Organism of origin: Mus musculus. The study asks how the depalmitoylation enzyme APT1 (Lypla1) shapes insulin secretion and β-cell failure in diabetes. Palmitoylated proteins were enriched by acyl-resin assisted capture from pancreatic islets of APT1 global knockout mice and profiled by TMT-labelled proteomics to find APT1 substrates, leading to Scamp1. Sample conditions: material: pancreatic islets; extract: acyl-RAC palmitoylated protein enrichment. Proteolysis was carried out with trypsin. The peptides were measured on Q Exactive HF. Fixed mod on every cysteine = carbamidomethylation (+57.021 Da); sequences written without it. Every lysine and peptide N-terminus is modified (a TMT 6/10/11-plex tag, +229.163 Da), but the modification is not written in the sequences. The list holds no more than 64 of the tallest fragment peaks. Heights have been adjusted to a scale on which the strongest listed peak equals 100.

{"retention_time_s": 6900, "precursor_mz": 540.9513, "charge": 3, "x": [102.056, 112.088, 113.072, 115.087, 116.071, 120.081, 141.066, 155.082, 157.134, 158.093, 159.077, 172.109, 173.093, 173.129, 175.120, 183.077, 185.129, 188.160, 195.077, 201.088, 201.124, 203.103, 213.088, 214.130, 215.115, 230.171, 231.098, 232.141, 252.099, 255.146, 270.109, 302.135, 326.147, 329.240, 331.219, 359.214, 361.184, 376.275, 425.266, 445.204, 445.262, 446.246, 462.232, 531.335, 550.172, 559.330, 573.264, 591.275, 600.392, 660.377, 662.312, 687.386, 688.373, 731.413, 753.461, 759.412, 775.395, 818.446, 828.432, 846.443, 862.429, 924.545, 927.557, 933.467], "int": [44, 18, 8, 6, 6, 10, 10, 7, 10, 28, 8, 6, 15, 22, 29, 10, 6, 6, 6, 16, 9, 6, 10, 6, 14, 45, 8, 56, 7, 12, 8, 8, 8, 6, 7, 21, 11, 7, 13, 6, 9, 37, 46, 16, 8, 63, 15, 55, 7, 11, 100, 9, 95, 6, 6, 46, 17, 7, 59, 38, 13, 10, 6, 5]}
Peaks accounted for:
102.056	Imm-E
112.088	Imm-R-17
141.066	internal AS-18
157.134	internal LA-28
158.093	y1-17
159.077	internal AS
173.093	internal EA-28
173.129	internal SL-28
175.120	y1
183.077	internal EA-18
185.129	internal LA
201.088	internal EA
201.124	internal SL
203.103	internal ET-28
213.088	internal ET-18
214.130	y2-18
215.115	y2-17
230.171	intact tag
231.098	internal ET
232.141	y2
302.135	internal AET
331.219	a1
359.214	b1
361.184	y3
445.204	y4-17
446.246	b2
462.232	y4
531.335	a3
559.330	b3
573.264	y5-18
591.275	y5
660.377	a4
662.312	y6
688.373	b4
731.413	a5
759.412	b5
775.395	y7
818.446	a6
828.432	b6-18
846.443	b6
862.429	y8
933.467	y9
Proposed sequence: Q[Deamidated]SLEASLAETEGR (99%)
Calculated mass: 1619.8205 Da
Explained intensity: 86%
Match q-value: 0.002
Order not shown by the fragments: none